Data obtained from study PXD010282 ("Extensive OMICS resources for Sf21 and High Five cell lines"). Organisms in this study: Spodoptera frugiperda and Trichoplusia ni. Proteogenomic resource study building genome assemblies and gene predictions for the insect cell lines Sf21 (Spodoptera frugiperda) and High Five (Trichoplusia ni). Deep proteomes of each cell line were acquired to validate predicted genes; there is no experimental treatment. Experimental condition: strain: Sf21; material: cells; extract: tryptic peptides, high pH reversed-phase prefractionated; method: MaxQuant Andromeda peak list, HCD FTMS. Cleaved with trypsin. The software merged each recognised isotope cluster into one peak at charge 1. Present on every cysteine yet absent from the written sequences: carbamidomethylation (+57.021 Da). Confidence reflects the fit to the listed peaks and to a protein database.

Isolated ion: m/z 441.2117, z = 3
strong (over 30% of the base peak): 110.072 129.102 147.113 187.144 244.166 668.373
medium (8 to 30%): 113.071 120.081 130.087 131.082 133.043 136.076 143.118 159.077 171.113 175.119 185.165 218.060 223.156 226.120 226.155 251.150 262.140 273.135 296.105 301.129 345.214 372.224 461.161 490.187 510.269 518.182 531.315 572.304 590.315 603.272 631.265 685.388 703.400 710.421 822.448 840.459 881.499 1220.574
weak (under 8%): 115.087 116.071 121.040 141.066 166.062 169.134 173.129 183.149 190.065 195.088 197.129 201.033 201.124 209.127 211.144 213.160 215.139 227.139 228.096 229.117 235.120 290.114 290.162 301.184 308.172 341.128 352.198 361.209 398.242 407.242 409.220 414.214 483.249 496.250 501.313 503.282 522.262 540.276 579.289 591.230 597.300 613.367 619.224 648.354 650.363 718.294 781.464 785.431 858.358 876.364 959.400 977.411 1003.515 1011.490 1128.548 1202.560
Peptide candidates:
* TGCYHLSSATPK (prob. 0.99)
Intensity explained: 61%
Cleavages seen: 10 of 11
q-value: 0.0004
Measured neutral mass: 1320.613 Da
Order not shown by the fragments: S8-A9
Identified fragments:
147.113: y1
244.166: y2
345.214: y3
503.282: y5
590.315: y6
703.400: y7
840.459: y8
1003.515: y9
1220.574: y11
159.077: b2
619.224: b5
977.411: b9
129.102: y1-H2O
130.087: y1-NH3
226.155: y2-H2O
227.139: y2-NH3
398.242: y4-H2O
572.304: y6-H2O
685.388: y7-H2O
822.448: y8-H2O
1202.560: y11-H2O
141.066: b2-H2O
959.400: b9-H2O
131.082: a2
173.129: internal LS-CO
190.065: internal GC-CO
201.124: internal LS
218.060: internal GC
223.156: internal HL-CO
251.150: internal HL
273.135: internal YH-CO
301.129: internal YH
414.214: internal YHL
461.161: internal CYH
518.182: internal GCYH
110.072: H immonium
133.043: C(cam) immonium
136.076: Y immonium